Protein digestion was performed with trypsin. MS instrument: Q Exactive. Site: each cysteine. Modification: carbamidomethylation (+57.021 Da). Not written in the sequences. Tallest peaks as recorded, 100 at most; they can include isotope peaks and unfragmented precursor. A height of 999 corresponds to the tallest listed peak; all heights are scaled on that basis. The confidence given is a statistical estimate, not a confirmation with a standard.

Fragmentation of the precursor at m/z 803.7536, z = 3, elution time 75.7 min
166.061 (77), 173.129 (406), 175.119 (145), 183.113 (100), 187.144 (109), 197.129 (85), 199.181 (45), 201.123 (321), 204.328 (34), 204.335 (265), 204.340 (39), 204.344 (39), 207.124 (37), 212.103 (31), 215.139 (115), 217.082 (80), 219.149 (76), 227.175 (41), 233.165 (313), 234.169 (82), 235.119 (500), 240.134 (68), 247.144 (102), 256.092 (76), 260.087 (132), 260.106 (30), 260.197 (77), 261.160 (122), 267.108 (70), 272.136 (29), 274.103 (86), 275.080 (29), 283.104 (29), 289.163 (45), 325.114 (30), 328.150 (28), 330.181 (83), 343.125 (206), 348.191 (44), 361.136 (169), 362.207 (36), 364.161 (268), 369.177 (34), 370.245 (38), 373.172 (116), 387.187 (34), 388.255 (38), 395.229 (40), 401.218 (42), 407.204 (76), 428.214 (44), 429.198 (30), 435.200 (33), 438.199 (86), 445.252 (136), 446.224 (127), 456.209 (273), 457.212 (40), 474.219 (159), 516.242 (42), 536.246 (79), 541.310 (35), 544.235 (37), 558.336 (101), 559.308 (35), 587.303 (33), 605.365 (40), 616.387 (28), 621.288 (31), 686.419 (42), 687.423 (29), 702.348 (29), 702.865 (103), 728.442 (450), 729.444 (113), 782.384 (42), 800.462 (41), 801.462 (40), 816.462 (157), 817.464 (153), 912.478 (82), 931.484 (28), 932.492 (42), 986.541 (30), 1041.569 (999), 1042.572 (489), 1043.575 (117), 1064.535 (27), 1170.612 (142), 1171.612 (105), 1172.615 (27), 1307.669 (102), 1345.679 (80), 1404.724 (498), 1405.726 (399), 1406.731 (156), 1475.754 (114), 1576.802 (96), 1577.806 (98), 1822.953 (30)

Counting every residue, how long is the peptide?
23 amino acid residues.

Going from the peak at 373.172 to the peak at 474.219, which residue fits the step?
A difference of 101.047 is observed; it matches threonine (T), residue mass 101.048.

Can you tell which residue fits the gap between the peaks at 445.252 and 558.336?
The spacing of 113.084 matches leucine or isoleucine (L/I), whose residue mass is 113.084.

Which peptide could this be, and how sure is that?
  ISGDTIFVTAPHEPTDGIIGVNR 0.99

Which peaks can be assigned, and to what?
173.129 (a2), 175.119 (y1), 183.113 (b2-H2O), 187.144 (internal TI-CO), 197.129 (internal TI-H2O), 199.181 (internal II-CO), 201.123 (b2), 207.124 (internal PH-CO), 215.139 (internal TI), 217.082 (internal DT), 219.149 (internal FV-CO), 227.175 (internal II), 233.165 (internal IF-CO), 234.169 (internal IF-CO isotope), 235.119 (internal PH), 240.134 (b3-H2O), 247.144 (internal FV), 256.092 (internal GDT-H2O), 260.087 (internal SGD), 261.160 (internal IF), 267.108 (internal HE), 272.136 (y2-NH3), 274.103 (internal GDT), 289.163 (y2), 328.150 (internal EPT), 330.181 (internal FVT-H2O), 348.191 (internal FVT), 361.136 (internal SGDT), 362.207 (internal TIF), 364.161 (internal PHE), 373.172 (b4), 387.187 (internal GDTI), 407.204 (internal TAPH), 435.200 (internal APHE), 445.252 (y4), 446.224 (a5), 456.209 (b5-H2O), 457.212 (b5-H2O isotope), 474.219 (b5), 541.310 (y5-NH3), 558.336 (y5), 559.308 (a6), 587.303 (b6), 702.865 (y13²⁺), 728.442 (y7), 729.444 (y7 isotope), 1041.569 (y10), 1042.572 (y10 isotope), 1043.575 (y10 2nd isotope), 1170.612 (y11), 1171.612 (y11 isotope), 1172.615 (y11 2nd isotope), 1307.669 (y12), 1404.724 (y13), 1405.726 (y13 isotope), 1406.731 (y13 2nd isotope), 1475.754 (y14), 1576.802 (y15), 1577.806 (y15 isotope), 1822.953 (y17)

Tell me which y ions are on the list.
y1, y2, y4, y5, y7, y10, y11, y12, y13, y14, y15 and y17.

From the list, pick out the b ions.
b2, b4, b5 and b6.

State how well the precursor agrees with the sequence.
Theory gives m/z 803.7518; the error is then +2.2 ppm.

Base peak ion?
The identity of the m/z 1041.569 peak is y10: the last 10 residues (PTDGIIGVNR), charge 1+.